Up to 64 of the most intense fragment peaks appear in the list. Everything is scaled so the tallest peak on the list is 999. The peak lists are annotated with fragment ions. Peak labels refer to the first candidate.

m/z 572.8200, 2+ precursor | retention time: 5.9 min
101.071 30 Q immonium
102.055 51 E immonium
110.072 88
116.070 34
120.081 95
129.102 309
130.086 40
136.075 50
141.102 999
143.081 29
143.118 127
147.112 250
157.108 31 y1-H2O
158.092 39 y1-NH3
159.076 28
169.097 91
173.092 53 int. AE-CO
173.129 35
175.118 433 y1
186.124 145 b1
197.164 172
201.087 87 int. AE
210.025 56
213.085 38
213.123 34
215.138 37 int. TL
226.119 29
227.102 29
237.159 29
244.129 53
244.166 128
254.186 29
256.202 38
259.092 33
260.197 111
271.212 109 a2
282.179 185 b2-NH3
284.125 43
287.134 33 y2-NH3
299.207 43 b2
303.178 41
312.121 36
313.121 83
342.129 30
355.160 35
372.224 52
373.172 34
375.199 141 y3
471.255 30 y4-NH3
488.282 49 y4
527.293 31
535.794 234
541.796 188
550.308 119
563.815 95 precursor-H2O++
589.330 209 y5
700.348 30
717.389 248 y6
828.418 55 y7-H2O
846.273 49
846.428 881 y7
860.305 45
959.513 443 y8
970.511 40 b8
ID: (+57.02)-KLEQTLAER (low, 60%); else K(+57.02)LEQTLAER (very low, 30%)
The peaks do not settle the modification site.
Protein's organism: Dictyostelium discoideum | Precursor neutral mass: 1143.625 Da

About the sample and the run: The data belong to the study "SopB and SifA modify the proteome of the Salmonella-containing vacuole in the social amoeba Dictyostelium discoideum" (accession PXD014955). Species in the dataset: Dictyostelium discoideum and Salmonella enterica subsp. enterica serovar Typhimurium str. 14028S. Vacuole-enriched fractions run on NuPAGE 4-12% gel, each lane cut into 10 slices, reduced, alkylated, in-gel trypsin digestion, C18 desalting; nano-LC (EASY-nLC 1000, 15 cm C18, 30 min gradient) on Q Exactive Plus, DDA top-10 HCD. Protease used: trypsin. Peptides were fragmented with HCD.